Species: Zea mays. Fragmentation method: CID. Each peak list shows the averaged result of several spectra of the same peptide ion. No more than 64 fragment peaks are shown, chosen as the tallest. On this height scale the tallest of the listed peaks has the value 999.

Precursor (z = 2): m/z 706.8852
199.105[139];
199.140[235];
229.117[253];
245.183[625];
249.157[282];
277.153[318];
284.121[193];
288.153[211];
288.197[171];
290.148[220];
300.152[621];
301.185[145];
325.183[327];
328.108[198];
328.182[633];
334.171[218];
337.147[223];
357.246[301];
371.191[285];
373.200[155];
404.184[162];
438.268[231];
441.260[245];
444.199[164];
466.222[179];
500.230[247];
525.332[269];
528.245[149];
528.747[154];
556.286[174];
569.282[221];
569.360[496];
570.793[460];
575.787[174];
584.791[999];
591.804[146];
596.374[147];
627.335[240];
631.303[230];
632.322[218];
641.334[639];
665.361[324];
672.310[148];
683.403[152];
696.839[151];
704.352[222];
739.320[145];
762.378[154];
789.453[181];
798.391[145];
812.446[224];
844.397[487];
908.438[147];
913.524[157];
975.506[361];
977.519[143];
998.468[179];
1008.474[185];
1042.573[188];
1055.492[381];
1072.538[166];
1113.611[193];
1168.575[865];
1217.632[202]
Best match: VAEAEDKTPGGLIL
Probability correct: 0.99
Elemental formula: C62H105N15O22 | Matched intensity: 46%
Labelled peaks:
- b12²⁺, 584.791
- b12, 1168.575
- b13²⁺, 641.334
- y2, 245.183
- b3, 300.152
- y6, 569.360
- b8, 844.397
- b11, 1055.492
- int. PGGL, 325.183
- b4, 371.191
- b5, 500.230
- int. PGGLI, 438.268
- b13-H2O²⁺, 632.322
- y11, 1113.611
- y10, 1042.573
- b10, 998.468
- b12-H2O²⁺, 575.787
- int. AEDK, 444.199
- y9, 913.524
- b11²⁺ M+1, 528.747
- b11²⁺, 528.245
- int. TP, 199.105